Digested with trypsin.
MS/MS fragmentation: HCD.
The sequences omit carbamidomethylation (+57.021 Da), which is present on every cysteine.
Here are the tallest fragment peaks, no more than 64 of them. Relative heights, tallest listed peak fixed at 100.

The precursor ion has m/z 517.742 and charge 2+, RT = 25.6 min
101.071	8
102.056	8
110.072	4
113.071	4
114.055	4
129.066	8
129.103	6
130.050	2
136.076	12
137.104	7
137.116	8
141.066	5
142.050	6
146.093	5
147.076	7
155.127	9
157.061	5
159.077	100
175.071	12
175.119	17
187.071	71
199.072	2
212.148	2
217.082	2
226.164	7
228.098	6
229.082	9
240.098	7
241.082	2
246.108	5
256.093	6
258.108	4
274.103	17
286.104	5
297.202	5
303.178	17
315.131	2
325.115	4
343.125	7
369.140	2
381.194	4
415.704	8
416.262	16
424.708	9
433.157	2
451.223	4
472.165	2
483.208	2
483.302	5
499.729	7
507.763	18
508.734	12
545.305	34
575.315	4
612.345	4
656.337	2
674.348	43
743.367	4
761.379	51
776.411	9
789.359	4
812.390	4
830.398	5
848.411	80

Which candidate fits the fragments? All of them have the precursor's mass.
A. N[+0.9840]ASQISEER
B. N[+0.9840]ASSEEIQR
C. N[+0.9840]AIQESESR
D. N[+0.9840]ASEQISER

Select B (N[+0.9840]ASSEEIQR).

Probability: 99%
Explained peaks: 175.119 [y1], 303.178 [y2], 416.262 [y3], 545.305 [y4], 674.348 [y5], 761.379 [y6], 381.194 [y6^2], 848.411 [y7], 424.708 [y7^2], 187.071 [b2], 274.103 [b3], 656.337 [y5-H2O], 743.367 [y6-H2O], 830.398 [y7-H2O], 415.704 [y7-H2O^2], 451.223 [y8-H2O^2], 256.093 [b3-H2O], 343.125 [b4-H2O], 472.165 [b5-H2O], 159.077 [a2], 246.108 [a3], 508.734 [p-H2O^2], 147.076 [internal SS-CO], 157.061 [internal SS-H2O], 175.071 [internal SS], 199.072 [internal SE-H2O], 217.082 [internal SE], 433.157 [internal SSEE], 101.071 [imm Q], 102.056 [imm E]